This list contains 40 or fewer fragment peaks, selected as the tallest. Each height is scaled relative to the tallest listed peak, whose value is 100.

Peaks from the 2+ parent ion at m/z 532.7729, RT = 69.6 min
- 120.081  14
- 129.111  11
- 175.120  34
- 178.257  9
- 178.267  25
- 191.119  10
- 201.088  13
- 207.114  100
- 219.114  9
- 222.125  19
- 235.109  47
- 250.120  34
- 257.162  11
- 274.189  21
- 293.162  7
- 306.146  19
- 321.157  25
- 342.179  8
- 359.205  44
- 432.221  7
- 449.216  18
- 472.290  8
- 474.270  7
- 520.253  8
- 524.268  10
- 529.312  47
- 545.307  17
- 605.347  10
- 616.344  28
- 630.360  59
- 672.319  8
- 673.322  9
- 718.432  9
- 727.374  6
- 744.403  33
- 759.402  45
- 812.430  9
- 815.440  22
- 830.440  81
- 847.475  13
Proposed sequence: SFAETGIPSR, 99%
Modifications: none
Formula: C46H73N13O16
Error: +1.3 ppm
Explained intensity: 60%
Bond coverage: 7 of 9
Protein: Hypothetical conserved protein (RHE_CH03906, Q2K3D4)
Neutral mass: 1063.531 Da
Assignments: y1 = 175.120, y3 = 359.205, y4 = 472.290, y5 = 529.312, y6 = 630.360, y7 = 759.402, y8 = 830.440, b2 = 235.109, b3 = 306.146, y3-NH3 = 342.179, y8-H2O = 812.430, a2 = 207.114, internal FA-CO = 191.119, internal AE = 201.088, internal FA = 219.114, imm. F = 120.081

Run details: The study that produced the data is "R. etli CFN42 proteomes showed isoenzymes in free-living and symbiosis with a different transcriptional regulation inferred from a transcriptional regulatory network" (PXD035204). Organism of origin: Rhizobium etli CFN 42. Experimental condition: strain: CFN42; material: bacteroids from root nodules; setting: symbiosis with Phaseolus vulgaris; time: 18 days post-inoculation. The digest was prepared with trypsin. The peptide ions were fragmented by HCD; the mass spectrometer was LTQ.